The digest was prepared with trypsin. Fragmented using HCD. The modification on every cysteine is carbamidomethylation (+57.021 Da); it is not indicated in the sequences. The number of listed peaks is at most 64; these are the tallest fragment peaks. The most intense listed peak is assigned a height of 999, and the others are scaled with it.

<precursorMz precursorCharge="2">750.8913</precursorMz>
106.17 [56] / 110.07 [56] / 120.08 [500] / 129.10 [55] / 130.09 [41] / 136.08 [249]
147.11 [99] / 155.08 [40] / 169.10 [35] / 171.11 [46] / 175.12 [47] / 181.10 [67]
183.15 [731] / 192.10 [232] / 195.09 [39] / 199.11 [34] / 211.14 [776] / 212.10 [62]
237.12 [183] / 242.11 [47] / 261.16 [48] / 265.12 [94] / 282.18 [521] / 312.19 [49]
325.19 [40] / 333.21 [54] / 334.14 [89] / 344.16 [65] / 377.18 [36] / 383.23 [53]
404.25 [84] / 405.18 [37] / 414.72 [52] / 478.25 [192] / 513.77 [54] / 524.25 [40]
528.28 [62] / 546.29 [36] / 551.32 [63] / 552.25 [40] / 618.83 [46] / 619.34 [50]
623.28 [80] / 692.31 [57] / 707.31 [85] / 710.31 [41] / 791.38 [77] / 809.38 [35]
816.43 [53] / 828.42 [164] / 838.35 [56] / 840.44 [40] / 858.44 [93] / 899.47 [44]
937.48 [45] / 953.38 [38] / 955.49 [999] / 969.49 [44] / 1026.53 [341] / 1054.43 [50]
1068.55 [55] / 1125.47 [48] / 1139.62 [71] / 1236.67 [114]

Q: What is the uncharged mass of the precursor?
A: 1499.768 Da, which is the difference m/z − 1.00728 multiplied by 2.

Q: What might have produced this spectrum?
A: {"YTPLAPGSYFASVK": 0.99}

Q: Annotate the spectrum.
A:
955.49  y9
282.18  internal-PLA
120.08  Imm-F
1026.53  y10
136.08  Imm-Y
478.25  y9 2+
237.12  a2
1236.67  y12
147.11  y1
265.12  b2
858.44  y8
404.25  y4
623.28  internal-PGSYFA
1139.62  y11
181.10  internal-TP-H2O
344.16  b3-H2O
551.32  y5
528.28  b5-H2O
129.10  y1-H2O
333.21  y3
513.77  y10 2+
383.23  internal-TPLA
312.19  internal-TPL
242.11  internal-PGS
171.11  internal-TP-CO
618.83  y12 2+
937.48  y9-H2O
130.09  y1-NH3
552.25  internal-PGSYF
155.08  internal-PG
405.18  internal-PGSY
546.29  b5
169.10  internal-AP
199.11  internal-TP
Further peaks fit a co-eluting peptide: IPSAVGYQPTLATDMGSMQER, 3+, precursor 751.36. Ions: y1 175.12, b2 211.14, y6 707.31, b8 816.43, y7 838.35, y8 953.38, y9 1054.43, y10 1125.47